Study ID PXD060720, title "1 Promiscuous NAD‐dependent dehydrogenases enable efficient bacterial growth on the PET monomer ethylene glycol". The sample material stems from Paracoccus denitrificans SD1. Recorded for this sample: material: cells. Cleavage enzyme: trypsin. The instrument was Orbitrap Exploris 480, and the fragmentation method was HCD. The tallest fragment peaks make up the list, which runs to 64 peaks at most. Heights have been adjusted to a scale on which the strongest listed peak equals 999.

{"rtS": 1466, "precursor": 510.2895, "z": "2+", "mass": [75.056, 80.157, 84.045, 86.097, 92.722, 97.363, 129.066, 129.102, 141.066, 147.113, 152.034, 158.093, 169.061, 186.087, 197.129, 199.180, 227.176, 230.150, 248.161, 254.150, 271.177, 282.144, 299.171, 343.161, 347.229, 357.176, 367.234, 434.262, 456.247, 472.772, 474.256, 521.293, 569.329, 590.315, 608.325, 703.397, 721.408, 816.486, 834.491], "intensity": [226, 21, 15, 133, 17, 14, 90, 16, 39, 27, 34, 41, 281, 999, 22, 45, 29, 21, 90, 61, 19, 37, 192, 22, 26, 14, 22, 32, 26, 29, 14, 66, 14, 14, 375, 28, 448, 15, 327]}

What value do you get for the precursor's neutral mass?
1018.564 Da. Working: subtract the proton mass 1.00728 from the m/z, then multiply by 2.

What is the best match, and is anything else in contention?
GQILSSSVTK
Confidence in the match: 99%
Could also be: none

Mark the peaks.
- Imm-Q-NH3, 84.045
- Imm-L/I, 86.097
- y1-H2O, 129.102
- y1, 147.113
- a2, 158.093
- b2-NH3, 169.061
- b2, 186.087
- int IL-CO, 199.180
- int IL, 227.176
- y2-H2O, 230.150
- y2, 248.161
- a3, 271.177
- b3-NH3, 282.144
- b3, 299.171
- y3, 347.229
- y4, 434.262
- y9-H2O(2+), 472.772
- y5, 521.293
- y6-H2O, 590.315
- y6, 608.325
- y7-H2O, 703.397
- y7, 721.408
- y8-H2O, 816.486
- y8, 834.491

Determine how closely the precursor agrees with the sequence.
The calculated m/z is 510.2902, so the error is -1.4 ppm.

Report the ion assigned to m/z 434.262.
Ion y4 is the peak at m/z 434.262: the last 4 residues (SVTK), charge 1+.

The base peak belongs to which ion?
m/z 186.087 is assigned as b2, that is, the first 2 residues (GQ), charge 1+.